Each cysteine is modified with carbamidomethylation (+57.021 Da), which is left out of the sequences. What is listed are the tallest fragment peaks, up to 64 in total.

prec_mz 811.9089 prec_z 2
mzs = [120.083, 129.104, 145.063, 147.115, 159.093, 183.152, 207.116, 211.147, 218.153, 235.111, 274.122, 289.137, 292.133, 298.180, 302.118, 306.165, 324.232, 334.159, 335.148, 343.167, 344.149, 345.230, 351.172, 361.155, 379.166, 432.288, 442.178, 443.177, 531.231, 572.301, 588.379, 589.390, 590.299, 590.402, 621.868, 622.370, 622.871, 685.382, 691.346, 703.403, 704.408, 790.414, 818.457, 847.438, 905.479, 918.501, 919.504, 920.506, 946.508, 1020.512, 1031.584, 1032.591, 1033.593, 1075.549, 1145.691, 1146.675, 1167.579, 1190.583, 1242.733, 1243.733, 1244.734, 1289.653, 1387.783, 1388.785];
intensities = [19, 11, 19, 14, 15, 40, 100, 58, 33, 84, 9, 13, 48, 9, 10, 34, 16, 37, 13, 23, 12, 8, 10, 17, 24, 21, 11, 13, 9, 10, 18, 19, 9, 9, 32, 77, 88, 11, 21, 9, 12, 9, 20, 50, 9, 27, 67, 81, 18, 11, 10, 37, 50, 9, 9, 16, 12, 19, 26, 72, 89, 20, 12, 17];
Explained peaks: 345.230 (y3), 691.346 (y7), 790.414 (y8), 847.438 (y9), 946.508 (y10), 1075.549 (y11), 1190.583 (y12), 1289.653 (y13), 334.159 (b2), 306.165 (a2), 120.083 (imm. F), 159.093 (imm. W)
ID: WFVDEVGVSSGDAVR
P(correct): 0.90
Other candidates: none
Modifications: none
Molecular formula: C72H107N19O24
Calculated monoisotopic mass: 1621.7736 Da
Precursor mass error: +18.2 ppm
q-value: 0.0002
Protein's organism: Carnobacterium maltaromaticum
Measured neutral mass: 1621.803 Da

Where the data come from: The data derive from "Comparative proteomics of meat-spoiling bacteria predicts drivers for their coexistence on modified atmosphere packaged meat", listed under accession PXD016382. Recorded for this sample: material: bacterial cells; medium: meat simulation medium; time: exponential growth phase. The digestion used trypsin. The mass spectrometer used was Q Exactive HF-X, with HCD as the fragmentation method.